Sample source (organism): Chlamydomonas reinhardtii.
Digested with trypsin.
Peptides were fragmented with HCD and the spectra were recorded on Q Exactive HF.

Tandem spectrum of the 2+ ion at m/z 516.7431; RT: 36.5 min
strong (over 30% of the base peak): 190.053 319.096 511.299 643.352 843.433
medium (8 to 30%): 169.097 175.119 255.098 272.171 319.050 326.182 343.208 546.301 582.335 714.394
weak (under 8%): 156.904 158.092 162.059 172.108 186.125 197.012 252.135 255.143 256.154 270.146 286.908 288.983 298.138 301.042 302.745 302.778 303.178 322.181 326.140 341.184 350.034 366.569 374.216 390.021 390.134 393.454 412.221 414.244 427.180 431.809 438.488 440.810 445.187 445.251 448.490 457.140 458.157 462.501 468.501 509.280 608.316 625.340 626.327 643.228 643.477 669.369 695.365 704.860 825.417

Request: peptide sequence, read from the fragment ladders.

The neutral mass is 1031.472 Da for the 2+ precursor at m/z 516.7431.

y series, read from the C-terminus, beginning at water plus a proton (19.018):
y1 175.119: +156.101 = R
y ion 303.178: +128.059 = possibly Q, or A + G
y ion 374.216: +71.038 = A
y ion 445.251: +71.035 = A
y ion 546.301: +101.050 = T
y ion 643.352: +97.051 = P
y ion 714.394: +71.042 = A
y ion 843.433: +129.039 = E
MH+ exceeds the last y ion by 189.05, corresponding to M(+15.99) with the terminal +42.01

b fragments, read from the N-terminus, starting with one proton (1.007):
b1 190.053: +189.046 = M(+15.99) with the terminal +42.01
b2 319.096: +129.043 = E
b3 390.134: +71.038 = A

Partial sequence: (ac)-M(ox)EAPTAA<128.059>R.

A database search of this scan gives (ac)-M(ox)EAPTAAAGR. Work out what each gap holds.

- AG: calculated 128.059, observed 128.059
Its calculated mass is 1031.471 Da, and the precursor gives 1031.472.

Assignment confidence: very high
Ions assigned:
158.092 → y1-NH3
162.059 → a1
169.097 → internal AP
175.119 → y1
190.053 → b1
252.135 → internal APT-H2O
255.098 → b2-CH4SO
270.146 → internal APT
298.138 → internal EAP
303.178 → y3
319.096 → b2
322.181 → y7²⁺
341.184 → internal APTA
374.216 → y4
390.134 → b3
412.221 → internal PTAAA
445.251 → y5
546.301 → y6
625.340 → y7-H2O
626.327 → y7-NH3
643.352 → y7
714.394 → y8
825.417 → y9-H2O
843.433 → y9